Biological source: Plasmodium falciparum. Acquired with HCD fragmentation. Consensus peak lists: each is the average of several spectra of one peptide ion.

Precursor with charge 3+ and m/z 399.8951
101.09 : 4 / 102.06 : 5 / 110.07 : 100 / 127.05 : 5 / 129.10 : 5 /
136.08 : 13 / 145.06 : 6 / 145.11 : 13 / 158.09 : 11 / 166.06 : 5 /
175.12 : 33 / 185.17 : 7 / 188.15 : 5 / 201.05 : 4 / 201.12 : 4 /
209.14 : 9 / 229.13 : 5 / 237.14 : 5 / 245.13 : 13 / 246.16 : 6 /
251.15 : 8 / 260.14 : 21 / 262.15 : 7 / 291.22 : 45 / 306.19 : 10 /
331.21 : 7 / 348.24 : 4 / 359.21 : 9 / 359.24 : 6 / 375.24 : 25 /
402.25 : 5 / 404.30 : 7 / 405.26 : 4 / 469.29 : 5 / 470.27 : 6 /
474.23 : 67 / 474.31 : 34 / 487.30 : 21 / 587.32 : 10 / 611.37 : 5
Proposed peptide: (+144.10)-DVDLHVLSR - 99%
PTMs: an iTRAQ 4-plex tag on the N-terminus | Share of listed intensity explained: 69% | Backbone bonds with an ion: 8 of 8
Labelled peaks: imm(H) (110.07); tag ion (145.11); y(1)-NH3 (158.09); y(1) (175.12); internal LS (201.12); internal HV-CO (209.14); internal HV (237.14); y(2)-NH3 (245.13); internal LH (251.15); b(1) (260.14); y(2) (262.15); y(5)^2 (306.19); a(2) (331.21); b(2) (359.21); y(3) (375.24); b(3) (474.23); y(4) (474.31); b(4) (587.32); y(5) (611.37)